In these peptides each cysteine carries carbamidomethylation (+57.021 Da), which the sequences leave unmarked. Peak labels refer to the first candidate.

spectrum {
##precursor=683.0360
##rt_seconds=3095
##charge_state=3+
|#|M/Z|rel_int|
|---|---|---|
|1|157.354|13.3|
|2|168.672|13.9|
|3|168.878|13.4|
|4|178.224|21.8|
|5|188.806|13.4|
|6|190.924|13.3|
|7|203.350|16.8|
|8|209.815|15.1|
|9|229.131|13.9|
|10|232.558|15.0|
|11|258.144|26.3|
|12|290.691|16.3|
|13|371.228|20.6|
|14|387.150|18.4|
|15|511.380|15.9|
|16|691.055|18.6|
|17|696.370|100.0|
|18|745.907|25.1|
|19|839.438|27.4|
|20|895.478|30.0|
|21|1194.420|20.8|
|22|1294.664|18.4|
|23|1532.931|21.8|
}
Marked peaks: b3+ at 258.14; b4+ at 371.23; y13++ at 696.37; y14++ at 745.91; y17++ at 895.48
Candidates: {"SGLLDAVPQSHLLDAGAINR": "very likely, 90%"}
Monoisotopic mass: 2046.0858 Da
Explained intensity: 40%
Bonds covered: 4 of 19
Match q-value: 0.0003

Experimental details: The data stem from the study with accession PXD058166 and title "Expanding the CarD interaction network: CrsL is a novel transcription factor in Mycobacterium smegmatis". The biological source of the sample is Mycolicibacterium smegmatis. The sample: material: cells; genotype: ApeB-FLAG; treatment: anhydrotetracycline induction; dose: 10 ng/mL anhydrotetracycline; time: exponential phase (6 h); medium: Middlebrook 7H9 with 0.2% glycerol and 0.05% Tween 80; extract: anti-FLAG immunoprecipitation eluate. The digesting enzyme was trypsin. The measurements used Orbitrap Fusion Lumos as the mass spectrometer and HCD for fragmentation.